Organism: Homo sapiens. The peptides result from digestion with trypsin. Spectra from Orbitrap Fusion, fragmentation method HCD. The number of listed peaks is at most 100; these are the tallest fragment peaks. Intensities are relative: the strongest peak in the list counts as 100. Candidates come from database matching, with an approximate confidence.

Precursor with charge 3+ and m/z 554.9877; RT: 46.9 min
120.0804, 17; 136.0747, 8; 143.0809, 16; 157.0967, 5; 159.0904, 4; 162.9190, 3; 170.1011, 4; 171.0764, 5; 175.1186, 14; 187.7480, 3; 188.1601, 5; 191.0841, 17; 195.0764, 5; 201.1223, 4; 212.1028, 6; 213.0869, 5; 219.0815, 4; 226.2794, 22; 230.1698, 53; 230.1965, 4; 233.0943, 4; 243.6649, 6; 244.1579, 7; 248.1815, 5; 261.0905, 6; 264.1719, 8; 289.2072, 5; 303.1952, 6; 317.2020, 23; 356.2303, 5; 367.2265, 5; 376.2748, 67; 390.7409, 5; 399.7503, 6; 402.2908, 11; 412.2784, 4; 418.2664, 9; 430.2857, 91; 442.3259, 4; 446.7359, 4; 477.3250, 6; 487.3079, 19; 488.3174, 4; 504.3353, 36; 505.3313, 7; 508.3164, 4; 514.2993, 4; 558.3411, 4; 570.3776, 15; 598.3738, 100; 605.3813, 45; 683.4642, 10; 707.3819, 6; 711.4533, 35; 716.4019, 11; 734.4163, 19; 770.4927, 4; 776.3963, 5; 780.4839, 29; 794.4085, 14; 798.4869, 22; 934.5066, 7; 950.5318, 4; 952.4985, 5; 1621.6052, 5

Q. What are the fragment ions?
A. {"y1 +K(tmt)": 376.2748, "y2 +Q": 504.3353, "y3 +T": 605.3813, "y3++": 303.1952, "y4 +E": 734.4163, "y6 +SM": 952.4985, "b1 +(tmt)-S": 317.2020, "b2 +I": 430.2857, "b4 +PA": 598.3738, "b5 +L": 711.4533, "b6 +S": 798.4869, "y2-NH3": 487.3079, "y2-NH3++": 244.1579, "y4-H2O": 716.4019, "b2-H2O": 412.2784, "b6-H2O": 780.4839, "a1": 289.2072, "a2": 402.2908, "a4": 570.3776, "a5": 683.4642, "a6": 770.4927, "internal SM-CO": 191.0841, "internal LS": 201.1223, "internal SM": 219.0815, "internal ME-CO": 233.0943, "internal ME": 261.0905, "intact tag": 230.1698}

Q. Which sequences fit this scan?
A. {"(tmt)-SIPALSMETQK(tmt)": "very strong, 99%"}

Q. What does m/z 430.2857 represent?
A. The peak at m/z 430.2857 is assigned to b2, which represents the first 2 residues (SI), charge 1+.

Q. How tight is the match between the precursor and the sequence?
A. The m/z calculates to 554.9882, so the error is -0.9 ppm.